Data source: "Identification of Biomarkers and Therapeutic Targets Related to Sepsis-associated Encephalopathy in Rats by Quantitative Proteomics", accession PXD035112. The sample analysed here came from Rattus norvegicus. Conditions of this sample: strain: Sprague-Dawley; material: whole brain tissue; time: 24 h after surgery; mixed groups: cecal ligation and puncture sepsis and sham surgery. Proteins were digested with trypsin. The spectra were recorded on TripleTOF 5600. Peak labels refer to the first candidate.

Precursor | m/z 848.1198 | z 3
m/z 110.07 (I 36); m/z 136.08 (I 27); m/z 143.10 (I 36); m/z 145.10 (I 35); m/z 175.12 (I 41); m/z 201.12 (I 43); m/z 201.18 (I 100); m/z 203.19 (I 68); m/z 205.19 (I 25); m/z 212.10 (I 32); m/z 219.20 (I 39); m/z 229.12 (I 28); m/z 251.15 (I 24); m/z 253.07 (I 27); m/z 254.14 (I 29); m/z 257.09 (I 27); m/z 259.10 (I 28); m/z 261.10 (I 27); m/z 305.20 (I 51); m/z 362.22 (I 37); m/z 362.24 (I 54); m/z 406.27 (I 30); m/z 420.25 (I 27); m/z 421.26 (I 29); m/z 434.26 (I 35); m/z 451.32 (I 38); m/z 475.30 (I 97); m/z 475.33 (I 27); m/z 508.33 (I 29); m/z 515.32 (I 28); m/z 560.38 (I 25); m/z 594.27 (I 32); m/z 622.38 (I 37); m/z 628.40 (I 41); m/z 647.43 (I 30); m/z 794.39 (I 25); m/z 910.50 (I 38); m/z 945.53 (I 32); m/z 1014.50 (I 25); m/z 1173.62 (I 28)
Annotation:
175.12: y1
515.32: y4
945.53: y8
362.24: b1
622.38: b3
Proposed sequence: [+304.2054]-GIFC[+57.0215]QIDSGSDLTTDLIVQR
Confidence: 90%
Precursor error: +12.7 ppm
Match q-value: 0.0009
Organism: Rattus norvegicus